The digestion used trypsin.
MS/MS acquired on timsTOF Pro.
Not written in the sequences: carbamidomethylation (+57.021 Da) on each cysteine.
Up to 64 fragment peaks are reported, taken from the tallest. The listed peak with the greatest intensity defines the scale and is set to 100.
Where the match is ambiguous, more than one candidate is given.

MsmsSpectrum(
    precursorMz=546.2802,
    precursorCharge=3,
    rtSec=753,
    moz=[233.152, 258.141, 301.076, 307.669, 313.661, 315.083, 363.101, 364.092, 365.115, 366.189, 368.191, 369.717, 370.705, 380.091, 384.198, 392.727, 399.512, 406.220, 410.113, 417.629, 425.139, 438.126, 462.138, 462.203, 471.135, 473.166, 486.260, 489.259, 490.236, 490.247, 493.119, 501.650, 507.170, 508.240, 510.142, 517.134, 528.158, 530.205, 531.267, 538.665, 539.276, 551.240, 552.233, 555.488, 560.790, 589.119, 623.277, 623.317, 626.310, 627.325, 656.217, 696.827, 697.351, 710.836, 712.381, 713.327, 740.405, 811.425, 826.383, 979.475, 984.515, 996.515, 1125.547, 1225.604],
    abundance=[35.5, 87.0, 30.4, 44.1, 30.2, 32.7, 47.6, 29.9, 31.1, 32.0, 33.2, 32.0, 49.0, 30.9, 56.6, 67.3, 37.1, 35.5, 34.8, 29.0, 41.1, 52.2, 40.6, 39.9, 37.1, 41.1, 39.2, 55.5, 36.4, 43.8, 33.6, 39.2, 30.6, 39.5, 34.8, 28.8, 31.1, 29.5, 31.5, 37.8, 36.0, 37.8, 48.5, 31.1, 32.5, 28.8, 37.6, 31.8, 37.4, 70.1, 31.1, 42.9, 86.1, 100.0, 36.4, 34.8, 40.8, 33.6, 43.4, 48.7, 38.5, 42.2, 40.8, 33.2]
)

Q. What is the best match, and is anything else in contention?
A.
1. HFVKEVAEAHVDQK	very strong

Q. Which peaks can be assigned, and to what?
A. y2-NH3 258.141 | y5++ 313.661 | b3-H2O 366.189 | b6++ 370.705 | b3 384.198 | b7++ 406.220 | y4 489.259 | y9-NH3++ 490.247 | b5-H2O 623.317 | y5 626.310 | y11++ 627.325 | y6 697.351 | b6 740.405 | b7 811.425 | y7 826.383 | y9-NH3 979.475 | y9 996.515 | y10 1125.547

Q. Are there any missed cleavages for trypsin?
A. Yes, 1: after K4.

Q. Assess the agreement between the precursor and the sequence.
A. A theoretical m/z of 546.2862 puts the error at -11.1 ppm.

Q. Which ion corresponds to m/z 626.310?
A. m/z 626.310 is assigned as y5, that is, the last 5 residues (HVDQK), charge 1+.